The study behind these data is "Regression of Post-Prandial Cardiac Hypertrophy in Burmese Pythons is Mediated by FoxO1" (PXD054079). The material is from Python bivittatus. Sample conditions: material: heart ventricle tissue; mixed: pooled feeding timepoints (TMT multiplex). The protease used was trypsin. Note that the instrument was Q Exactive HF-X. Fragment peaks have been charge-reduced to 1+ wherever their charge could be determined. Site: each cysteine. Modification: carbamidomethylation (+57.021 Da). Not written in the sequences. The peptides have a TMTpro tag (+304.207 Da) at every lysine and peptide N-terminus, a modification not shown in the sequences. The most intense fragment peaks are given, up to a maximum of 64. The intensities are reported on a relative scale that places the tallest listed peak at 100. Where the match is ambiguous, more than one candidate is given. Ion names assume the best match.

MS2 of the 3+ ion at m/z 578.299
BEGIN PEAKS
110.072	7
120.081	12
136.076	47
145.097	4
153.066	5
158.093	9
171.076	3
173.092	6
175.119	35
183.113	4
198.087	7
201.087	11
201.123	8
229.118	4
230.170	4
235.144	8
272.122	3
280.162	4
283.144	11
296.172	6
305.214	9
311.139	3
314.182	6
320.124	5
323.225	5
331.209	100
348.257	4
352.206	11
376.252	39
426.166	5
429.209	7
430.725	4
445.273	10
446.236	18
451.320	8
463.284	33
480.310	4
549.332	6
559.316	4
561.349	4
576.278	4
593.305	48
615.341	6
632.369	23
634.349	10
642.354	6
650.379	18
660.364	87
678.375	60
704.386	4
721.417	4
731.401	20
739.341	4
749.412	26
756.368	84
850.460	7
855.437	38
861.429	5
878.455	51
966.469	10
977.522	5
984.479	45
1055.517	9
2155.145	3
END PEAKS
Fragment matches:
immonium F: 120.08
immonium Y: 136.08
int(TA-CO): 145.10
y1-NH3: 158.09
int(TA): 173.09
y1: 175.12
int(AE): 201.09
int(EV-CO): 201.12
int(EV): 229.12
int(DGV): 272.12
int(YF-CO): 283.14
tag ion: 305.21
int(YF): 311.14
y3-NH3: 314.18
int(FDG): 320.12
y3: 331.21
a1: 348.26
b1: 376.25
int(YFD): 426.17
y4-NH3: 429.21
b2-H2O: 445.27
y4: 446.24
b2: 463.28
a3: 549.33
b3-H2O: 559.32
y5-NH3: 576.28
y5: 593.31
a4: 650.38
b4-H2O: 660.36
b4: 678.38
a5: 721.42
b5-H2O: 731.40
y6-NH3: 739.34
b5: 749.41
y6: 756.37
a6: 850.46
y7: 855.44
b6-NH3: 861.43
b6: 878.46
y8-H2O: 966.47
b7: 977.52
y8: 984.48
y9: 1055.52
Shortlist:
1. ASNTAEVYFDGVR (firm, 99%)
Matched intensity: 87%; Bond coverage: 10 of 12; Species: Python bivittatus; Neutral mass: 1731.875 Da